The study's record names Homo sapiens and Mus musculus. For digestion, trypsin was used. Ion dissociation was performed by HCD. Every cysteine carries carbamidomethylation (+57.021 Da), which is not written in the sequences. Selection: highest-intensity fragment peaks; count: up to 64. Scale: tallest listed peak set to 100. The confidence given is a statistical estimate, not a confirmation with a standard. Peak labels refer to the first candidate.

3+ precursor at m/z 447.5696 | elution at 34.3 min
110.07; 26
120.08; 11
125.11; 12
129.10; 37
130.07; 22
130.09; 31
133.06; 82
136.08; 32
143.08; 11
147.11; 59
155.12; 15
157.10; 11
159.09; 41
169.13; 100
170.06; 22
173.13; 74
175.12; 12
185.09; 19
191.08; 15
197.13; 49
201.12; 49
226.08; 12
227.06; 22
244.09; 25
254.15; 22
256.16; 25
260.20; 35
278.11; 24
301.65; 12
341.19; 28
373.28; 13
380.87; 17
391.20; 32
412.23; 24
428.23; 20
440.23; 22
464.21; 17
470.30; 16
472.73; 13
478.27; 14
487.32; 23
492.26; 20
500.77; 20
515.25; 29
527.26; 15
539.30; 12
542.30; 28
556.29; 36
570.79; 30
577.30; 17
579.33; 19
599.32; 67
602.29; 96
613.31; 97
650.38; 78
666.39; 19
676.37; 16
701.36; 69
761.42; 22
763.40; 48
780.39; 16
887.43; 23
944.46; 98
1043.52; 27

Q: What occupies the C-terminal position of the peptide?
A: Lysine, symbol K.

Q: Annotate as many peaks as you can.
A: immonium H (110.07); y1-H2O (129.10); y1-NH3 (130.09); y1 (147.11); immonium W (159.09); a2 (173.13); b2 (201.12); PVG internal (254.15); y6^2+ (301.65); y3 (341.19); y11^3+ (380.87); y4 (428.23); PVGW internal (440.23); y9-NH3^2+ (464.21); y9^2+ (472.73); y5 (515.25); PVGWV internal (539.30); y11^2+ (570.79); y6 (602.29); y7 (701.36); y8 (887.43); y9 (944.46); y10 (1043.52)

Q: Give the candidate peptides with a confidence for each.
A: LSPVGWVSSSHGK
Confidence: very high, 99%
Not ruled out: none